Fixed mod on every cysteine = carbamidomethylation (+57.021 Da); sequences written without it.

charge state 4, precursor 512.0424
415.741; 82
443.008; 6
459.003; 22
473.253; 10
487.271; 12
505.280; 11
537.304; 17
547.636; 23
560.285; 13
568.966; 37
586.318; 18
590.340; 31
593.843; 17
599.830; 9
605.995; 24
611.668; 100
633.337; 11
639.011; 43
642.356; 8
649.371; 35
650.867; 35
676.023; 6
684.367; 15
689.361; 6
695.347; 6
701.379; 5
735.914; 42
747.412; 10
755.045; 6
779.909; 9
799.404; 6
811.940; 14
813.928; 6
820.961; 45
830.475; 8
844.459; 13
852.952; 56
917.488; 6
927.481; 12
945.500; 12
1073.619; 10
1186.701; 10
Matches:
1. VLKSM(ox)GINLKDARVEVEK - 99%
Chemical formula: C88H157N25O28S; Error: +2.7 ppm; Matched intensity: 59%; Bond coverage: 9 of 17; Observed mass: 2044.140 Da
Ions assigned:
  415.74 y7^2
  459.00 y16^4
  473.25 y8^2
  487.27 y17^4
  537.30 y9^2
  568.97 y15^3
  593.84 y10^2
  599.83 b11-NH3^2
  611.67 y16^3
  642.36 y11-NH3^2
  649.37 y17^3
  650.87 y11^2
  735.91 y13^2
  830.48 y7
  852.95 y15^2
  927.48 y8-H2O
  945.50 y8

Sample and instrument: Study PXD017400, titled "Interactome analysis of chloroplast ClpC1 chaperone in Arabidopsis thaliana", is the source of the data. The biological material was derived from Arabidopsis thaliana. Recorded for this sample: material: rosette leaf, StrepTactin affinity eluate. The peptides result from digestion with trypsin. Acquisition instrument: Q Exactive.